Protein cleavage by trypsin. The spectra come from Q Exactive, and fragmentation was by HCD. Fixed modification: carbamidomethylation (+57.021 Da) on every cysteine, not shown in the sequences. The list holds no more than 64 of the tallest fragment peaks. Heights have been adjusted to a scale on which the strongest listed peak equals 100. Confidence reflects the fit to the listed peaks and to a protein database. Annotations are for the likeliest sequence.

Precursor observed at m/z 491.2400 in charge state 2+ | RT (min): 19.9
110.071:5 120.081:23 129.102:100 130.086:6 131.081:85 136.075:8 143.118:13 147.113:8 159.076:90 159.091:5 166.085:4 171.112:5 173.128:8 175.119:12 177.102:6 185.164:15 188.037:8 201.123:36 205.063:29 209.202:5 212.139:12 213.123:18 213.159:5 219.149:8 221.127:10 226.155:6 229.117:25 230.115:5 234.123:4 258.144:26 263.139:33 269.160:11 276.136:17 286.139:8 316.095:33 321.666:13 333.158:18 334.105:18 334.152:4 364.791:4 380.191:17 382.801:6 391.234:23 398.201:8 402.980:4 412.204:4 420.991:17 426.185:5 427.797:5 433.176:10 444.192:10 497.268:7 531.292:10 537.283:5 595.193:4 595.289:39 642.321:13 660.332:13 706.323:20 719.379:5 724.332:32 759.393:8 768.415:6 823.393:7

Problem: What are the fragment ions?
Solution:
immonium F: 120.081
a2: 131.081
b2: 159.076
y1: 166.085
b3: 258.144
y2: 263.139
internal-VEG: 286.139
internal-EGM[Oxidation]-H2O: 316.095
internal-GM[Oxidation]K: 333.158
internal-EGM[Oxidation]: 334.105
y3: 391.234
y7++: 412.204
internal-VEGM[Oxidation]: 433.176
y5-CH4SO: 531.292
y5: 595.289
y6-CH4SO: 660.332
y6-H2O: 706.323
y6: 724.332
y7: 823.393

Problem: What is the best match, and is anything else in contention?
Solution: SAVEGM[Oxidation]KPF (99%)

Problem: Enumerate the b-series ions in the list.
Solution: b2 and b3.